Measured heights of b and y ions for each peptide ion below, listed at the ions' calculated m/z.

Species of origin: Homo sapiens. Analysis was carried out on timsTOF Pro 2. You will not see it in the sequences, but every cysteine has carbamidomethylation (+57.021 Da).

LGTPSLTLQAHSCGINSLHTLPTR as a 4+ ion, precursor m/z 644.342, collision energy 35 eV
#1 276.1666 = 56% (y2)
#2 362.7086 = 100% (y6++)
#3 373.2194 = 18% (y3)
#4 462.7667 = 42% (y8++)
#5 569.3293 = 33% (b6)
#6 587.3511 = 42% (y5)
#7 724.4100 = 28% (y6)
#8 728.3723 = 16% (y13++)
#9 796.9017 = 64% (y14++)
#10 837.4941 = 44% (y7)
#11 896.4496 = 37% (y16++)
#12 924.5261 = 7% (y8)
#13 1368.7052 = 9% (y12)

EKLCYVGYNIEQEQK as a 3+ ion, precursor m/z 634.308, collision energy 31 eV
#1 275.1714 = 21% (y2)
#2 404.2140 = 26% (y3)
#3 531.2595 = 19% (b4)
#4 532.2726 = 23% (y4)
#5 564.2631 = 76% (b9++)
#6 661.3151 = 100% (y5)
#7 694.3229 = 17% (b5)
#8 774.3992 = 25% (y6)
#9 850.4128 = 18% (b7)
#10 888.4421 = 28% (y7)
#11 1013.4761 = 43% (b8)
#12 1051.5055 = 31% (y8)
#13 1108.5270 = 38% (y9)
#14 1127.5190 = 9% (b9)
#15 1369.6456 = 18% (b11)

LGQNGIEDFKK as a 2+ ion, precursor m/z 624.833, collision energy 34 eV
#1 422.2762 = 78% (y3)
#2 470.2358 = 19% (b5)
#3 537.3031 = 59% (y4)
#4 666.3457 = 63% (y5)
#5 779.4298 = 44% (y6)
#6 827.3893 = 65% (b8)
#7 950.4942 = 41% (y8)
#8 1102.5527 = 100% (b10)